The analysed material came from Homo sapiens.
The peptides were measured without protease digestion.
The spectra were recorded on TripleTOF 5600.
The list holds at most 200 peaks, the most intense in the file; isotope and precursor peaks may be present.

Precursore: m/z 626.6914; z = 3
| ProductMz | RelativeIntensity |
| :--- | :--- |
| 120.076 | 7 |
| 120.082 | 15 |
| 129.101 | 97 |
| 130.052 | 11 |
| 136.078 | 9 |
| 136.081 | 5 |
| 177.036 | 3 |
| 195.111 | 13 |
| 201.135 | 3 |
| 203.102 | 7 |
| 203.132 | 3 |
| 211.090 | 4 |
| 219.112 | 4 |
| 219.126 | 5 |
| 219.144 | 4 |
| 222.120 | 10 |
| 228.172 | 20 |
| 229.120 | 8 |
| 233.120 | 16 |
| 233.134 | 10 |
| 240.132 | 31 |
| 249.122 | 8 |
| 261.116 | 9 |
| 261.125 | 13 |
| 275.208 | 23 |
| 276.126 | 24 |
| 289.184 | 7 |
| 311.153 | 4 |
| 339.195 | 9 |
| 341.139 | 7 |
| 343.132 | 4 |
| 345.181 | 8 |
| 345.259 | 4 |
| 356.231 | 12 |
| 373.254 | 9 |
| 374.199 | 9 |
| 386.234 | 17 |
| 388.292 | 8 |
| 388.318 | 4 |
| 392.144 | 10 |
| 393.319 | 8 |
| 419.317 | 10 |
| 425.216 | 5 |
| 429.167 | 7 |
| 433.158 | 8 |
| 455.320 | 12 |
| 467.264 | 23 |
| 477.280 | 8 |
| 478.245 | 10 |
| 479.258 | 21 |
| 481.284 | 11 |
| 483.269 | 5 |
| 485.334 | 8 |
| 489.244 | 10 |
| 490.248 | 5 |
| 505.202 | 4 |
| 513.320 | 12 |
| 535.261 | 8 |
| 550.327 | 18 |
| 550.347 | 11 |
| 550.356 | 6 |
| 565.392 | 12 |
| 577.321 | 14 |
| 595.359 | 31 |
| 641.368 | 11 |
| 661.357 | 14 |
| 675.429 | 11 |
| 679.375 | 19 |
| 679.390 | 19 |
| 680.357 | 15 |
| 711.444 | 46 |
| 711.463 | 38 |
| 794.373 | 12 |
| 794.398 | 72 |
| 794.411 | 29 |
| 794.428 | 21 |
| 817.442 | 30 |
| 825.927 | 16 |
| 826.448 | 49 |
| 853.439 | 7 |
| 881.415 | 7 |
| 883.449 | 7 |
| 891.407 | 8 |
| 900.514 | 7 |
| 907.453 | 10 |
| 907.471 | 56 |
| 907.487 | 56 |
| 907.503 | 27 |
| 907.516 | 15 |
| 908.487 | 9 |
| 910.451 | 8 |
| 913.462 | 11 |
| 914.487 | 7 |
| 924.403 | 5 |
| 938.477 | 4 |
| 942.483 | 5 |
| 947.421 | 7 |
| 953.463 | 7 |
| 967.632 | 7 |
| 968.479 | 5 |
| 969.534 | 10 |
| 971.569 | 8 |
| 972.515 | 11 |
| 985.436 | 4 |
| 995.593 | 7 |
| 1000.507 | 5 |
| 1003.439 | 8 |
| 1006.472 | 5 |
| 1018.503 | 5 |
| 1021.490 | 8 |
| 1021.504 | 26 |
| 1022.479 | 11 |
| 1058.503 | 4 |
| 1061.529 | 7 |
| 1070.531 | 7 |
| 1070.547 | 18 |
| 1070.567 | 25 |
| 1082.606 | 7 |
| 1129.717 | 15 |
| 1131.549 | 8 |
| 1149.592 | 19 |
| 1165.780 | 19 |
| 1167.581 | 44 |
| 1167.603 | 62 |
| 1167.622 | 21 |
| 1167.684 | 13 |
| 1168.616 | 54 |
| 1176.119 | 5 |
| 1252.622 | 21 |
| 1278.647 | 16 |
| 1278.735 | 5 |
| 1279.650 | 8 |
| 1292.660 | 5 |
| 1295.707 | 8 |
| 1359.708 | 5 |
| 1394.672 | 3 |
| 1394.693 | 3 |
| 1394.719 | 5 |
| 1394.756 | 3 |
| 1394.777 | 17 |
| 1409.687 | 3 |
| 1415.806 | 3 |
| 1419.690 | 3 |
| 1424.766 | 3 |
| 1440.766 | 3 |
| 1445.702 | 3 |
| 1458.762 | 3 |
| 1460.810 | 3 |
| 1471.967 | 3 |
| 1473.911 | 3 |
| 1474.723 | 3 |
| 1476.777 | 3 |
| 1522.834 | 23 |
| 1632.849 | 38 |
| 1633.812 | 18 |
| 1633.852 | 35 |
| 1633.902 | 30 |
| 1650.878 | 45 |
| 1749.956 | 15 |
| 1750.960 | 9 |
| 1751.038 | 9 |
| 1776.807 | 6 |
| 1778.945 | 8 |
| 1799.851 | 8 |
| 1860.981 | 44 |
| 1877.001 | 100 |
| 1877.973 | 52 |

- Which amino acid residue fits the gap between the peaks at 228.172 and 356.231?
  The observed gap, 128.059, agrees with the residue mass of glutamine (Q), 128.059.

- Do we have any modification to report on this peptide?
  No, none to report.

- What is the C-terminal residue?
  It is lysine (K).

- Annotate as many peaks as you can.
    275.208 y2 +KK
  550.327 y4 +FQ
  679.375 y5 +E
  794.398 y6 +D
  907.487 y7 +L
  1070.547 y8 +Y
  1167.603 y9 +P
  1394.719 y11 +VQ
  1522.834 y12 +K
  1650.878 y13 +Q
  1778.945 y14 +K
  228.172 b2 +VK
  356.231 b3 +Q
  711.444 b6 +KVQ
  971.569 b8 +PY
  129.101 y1-H2O
  386.234 y3-NH3
  661.357 y5-H2O
  1149.592 y9-H2O
  1278.647 y10-NH3
  1632.849 y13-H2O
  817.442 y13-NH3++
  565.392 b5-H2O
  477.280 b8-H2O++
  1458.762 b12-NH3
  392.144 internal DEF
  120.082 imm. F
  136.078 imm. Y
  908.487 y7 isotope
  1168.616 y9 isotope
  1279.650 y10-NH3 isotope
  1633.852 y13-H2O isotope

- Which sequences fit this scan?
  VKQKVQPYLDEFQKK (very strong)

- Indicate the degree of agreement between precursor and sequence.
  Compared with the calculated m/z (626.6876), the error amounts to +6.0 ppm.

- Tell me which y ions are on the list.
  y2, y4, y5, y6, y7, y8, y9, y11, y12, y13 and y14.

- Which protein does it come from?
  Apolipoprotein A-I (APOA1, P15497, Bos taurus), residues 116 to 130.

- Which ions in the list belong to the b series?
  b2, b3, b6 and b8.